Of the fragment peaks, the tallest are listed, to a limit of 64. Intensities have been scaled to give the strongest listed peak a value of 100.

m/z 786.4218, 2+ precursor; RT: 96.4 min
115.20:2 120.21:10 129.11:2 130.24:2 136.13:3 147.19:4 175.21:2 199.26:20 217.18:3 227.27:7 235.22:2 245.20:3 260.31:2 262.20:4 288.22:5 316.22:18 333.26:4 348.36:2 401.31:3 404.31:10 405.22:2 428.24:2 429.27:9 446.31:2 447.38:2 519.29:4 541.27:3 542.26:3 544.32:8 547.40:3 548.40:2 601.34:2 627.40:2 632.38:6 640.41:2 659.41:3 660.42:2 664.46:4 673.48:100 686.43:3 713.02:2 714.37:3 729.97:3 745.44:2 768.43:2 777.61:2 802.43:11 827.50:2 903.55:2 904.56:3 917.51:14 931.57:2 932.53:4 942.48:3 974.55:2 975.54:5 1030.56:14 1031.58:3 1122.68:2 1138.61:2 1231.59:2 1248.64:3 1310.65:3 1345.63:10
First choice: LLPW[+31.9898]IDGLLDAGEK, highly likely
Modified residues: dioxidation on W4
Theoretical neutral mass: 1570.8243 Da
Error: +3.0 ppm
Explained intensity: 65%
Bond coverage: 12 of 13
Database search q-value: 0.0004
Order not fixed by the main ion series: G12-E13
Peak identities:
  129.11 y1-H2O
  147.19 y1
  199.26 a2
  227.27 b2
  316.22 y3-NH3
  333.26 y3
  404.31 y4
  405.22 y4 isotope
  519.29 y5
  632.38 y6
  673.48 y12(2+)
  729.97 y13(2+)
  777.61 precursor-H2O(2+)
  802.43 y8
  827.50 b7
  917.51 y9
  1030.56 y10
  1031.58 y10 isotope
  1248.64 y11
  1345.63 y12

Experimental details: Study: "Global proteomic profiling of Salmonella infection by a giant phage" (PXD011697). Derived from Salmonella phage SPN3US. Experimental condition: material: cells; medium: M9CA medium with glucose. The proteins underwent trypsin digestion. Mass spectrometer: Orbitrap Fusion Lumos. Fragment tolerance: 0.5 m/z.